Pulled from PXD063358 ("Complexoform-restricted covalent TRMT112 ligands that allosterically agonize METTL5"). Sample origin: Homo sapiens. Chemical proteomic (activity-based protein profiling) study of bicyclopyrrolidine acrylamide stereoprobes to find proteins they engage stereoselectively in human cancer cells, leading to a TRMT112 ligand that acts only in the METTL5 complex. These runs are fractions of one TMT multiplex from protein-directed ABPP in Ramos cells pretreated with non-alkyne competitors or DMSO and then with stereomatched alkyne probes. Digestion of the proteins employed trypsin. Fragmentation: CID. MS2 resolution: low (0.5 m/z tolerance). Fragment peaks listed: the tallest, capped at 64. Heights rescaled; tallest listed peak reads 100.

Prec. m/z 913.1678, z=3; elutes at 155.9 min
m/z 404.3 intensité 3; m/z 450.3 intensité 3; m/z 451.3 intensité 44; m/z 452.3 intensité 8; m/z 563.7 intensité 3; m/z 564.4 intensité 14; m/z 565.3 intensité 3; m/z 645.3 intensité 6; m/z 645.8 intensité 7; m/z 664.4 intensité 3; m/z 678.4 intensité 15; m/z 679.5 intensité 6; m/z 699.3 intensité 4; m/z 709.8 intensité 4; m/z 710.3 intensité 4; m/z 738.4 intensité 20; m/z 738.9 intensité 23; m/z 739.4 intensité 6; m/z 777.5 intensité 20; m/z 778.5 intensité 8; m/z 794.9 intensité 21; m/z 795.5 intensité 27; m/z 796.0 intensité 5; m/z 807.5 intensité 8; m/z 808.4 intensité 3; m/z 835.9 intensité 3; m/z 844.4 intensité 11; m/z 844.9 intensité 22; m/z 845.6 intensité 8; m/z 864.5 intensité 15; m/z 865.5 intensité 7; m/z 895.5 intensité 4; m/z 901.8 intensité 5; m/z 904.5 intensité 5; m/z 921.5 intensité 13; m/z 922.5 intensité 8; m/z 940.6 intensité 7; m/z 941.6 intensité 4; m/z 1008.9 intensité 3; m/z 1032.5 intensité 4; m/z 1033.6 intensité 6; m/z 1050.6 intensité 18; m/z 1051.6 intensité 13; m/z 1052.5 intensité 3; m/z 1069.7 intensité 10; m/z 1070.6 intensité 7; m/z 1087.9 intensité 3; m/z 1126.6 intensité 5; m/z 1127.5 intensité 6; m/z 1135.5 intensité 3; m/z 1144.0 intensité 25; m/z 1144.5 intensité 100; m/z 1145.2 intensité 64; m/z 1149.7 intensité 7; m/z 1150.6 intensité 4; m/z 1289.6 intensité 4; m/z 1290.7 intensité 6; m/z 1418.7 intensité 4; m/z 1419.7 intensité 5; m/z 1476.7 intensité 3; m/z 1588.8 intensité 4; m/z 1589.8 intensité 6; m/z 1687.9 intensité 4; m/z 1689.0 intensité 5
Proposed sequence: (+304.21)-VFLIYEGYEGLVEGGENIK(+304.21)
Confidence in the match: very strong, 99%
Chemical formula: C115[13C]14H199N23[15N]4O37 | Calculated monoisotopic mass: 2736.4871 Da | Explained intensity: 62% | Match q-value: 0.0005 | Protein match: ATP-dependent 6-phosphofructokinase, liver type (PFKL, P17858) | Residues: 48-66 | Protein's organism: Homo sapiens | Observed mass: 2736.482 Da | Order not shown by the fragments: F2-L3
Peak annotations: b(18)(2+) 1144.5, y(1) 451.3, b(10)(2+) 738.9, b(12)(2+) 844.9, b(11)(2+) 794.9, b(4) 777.5, y(7) 1050.6, y(5) 864.5, y(3) 678.4, y(2) 564.4, y(6) 921.5, b(6) 1069.7, y(1) iso1 452.3, y(4) 807.5, b(4) iso1 778.5, y(5) iso1 865.5, y(8) 1149.7, b(5) 940.6, b(6) iso1 1070.6, y(3) iso1 679.5, y(7)-NH3 1033.6, b(7) 1126.6, y(6)-NH3 904.5, b(9)(2+) 709.8, b(11) 1588.8, b(5) iso1 941.6, y(8) iso1 1150.6, b(8) 1289.6, b(9) 1418.7, b(12) 1687.9, y(7)-H2O 1032.5, y(2) iso1 565.3, b(1) 404.3, b(3) 664.4, y(4) iso1 808.4